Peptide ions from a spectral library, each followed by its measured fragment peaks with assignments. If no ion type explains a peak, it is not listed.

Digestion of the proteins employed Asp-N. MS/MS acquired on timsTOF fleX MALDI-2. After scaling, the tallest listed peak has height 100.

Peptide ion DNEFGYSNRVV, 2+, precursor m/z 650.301
574.336 25 y5
737.396 21 y6
777.388 21 y7-NH3
794.419 100 y7
941.485 14 y8
1070.522 17 y9
1071.530 18 y9+i
Confidence: confident